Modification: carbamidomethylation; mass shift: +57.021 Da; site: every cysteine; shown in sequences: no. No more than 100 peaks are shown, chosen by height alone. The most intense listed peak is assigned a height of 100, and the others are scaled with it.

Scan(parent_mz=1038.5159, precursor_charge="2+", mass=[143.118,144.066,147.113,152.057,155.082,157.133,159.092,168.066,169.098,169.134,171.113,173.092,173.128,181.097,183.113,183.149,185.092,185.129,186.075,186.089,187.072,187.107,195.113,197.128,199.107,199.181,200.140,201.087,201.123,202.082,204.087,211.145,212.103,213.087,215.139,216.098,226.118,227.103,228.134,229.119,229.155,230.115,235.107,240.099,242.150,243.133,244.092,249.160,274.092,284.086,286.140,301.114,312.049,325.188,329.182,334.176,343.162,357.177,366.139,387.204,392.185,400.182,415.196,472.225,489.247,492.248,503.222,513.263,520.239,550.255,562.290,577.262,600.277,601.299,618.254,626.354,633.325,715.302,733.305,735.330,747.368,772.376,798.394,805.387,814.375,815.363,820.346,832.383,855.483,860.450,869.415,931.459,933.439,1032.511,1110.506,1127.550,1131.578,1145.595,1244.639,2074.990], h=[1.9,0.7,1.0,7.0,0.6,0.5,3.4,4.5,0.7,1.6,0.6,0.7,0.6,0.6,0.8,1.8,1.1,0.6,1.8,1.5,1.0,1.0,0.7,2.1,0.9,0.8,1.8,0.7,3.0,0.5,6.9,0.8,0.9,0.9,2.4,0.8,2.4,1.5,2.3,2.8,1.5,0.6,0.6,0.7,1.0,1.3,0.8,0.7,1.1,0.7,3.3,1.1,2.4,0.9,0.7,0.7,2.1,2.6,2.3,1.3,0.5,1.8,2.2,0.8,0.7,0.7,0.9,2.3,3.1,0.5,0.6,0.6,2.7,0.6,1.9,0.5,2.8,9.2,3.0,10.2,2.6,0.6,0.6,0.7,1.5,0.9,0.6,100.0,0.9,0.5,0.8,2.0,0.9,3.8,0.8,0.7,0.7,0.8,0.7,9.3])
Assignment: GEVAYIDGQVLVPPGYGQDV
Reliability: probable
Molecular formula: C94H142N22O31 | Theoretical neutral mass: 2075.0211 Da | Mass error: -1.9 ppm | Matched intensity: 64% | Backbone bonds with an ion: 11 of 19 | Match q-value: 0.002 | Protein: Multifunctional protein CAD (Cad, B2RQC6) | Protein positions: 1790-1809 | Neutral mass: 2075.017 Da | Peptide ends: one end was not made by the enzyme | Stretches of unproven order: G1-E2, D7-G8, P14-V20
Matched peaks: 832.383 [y8+], 735.330 [y7+], 1032.511 [b10+], 286.140 [b3+], 520.239 [b5+], 201.123 [int. EV-CO], 633.325 [b6+], 229.119 [int. EV], 600.277 [int. PPGYGQ], 357.177 [b4+], 228.134 [int. QV], 415.196 [int. PPGY], 343.162 [y3-H2O+], 197.128 [int. VP], 931.459 [y9+], 143.118 [int. VA-CO], 618.254 [int. PGYGQD], 200.140 [int. QV-CO], 400.182 [y4-H2O+], 169.134 [int. VP-CO], 186.089 [int. GQ], 814.375 [y8-H2O+], 301.114 [int. DGQ], 187.072 [b2+], 503.222 [int. PGYGQ], 933.439 [b9+], 815.363 [y8-NH3+], 1145.595 [b11+], 216.098 [int. QD-CO], 244.092 [int. QD], 334.176 [int. VAY], 195.113 [int. PP], 805.387 [b8+], 329.182 [a4+], 1244.639 [b12+], 492.248 [a5+], 235.107 [int. AY], 155.082 [int. PG], 171.113 [int. VA], 392.185 [int. YID]

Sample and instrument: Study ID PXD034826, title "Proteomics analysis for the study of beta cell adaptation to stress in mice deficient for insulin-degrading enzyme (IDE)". This sample is of Mus musculus origin. Experimental condition: strain: NOD; material: pancreatic islets. The protease here was trypsin. Spectrometer: timsTOF. Note that fragments of known charge are reported as if singly charged.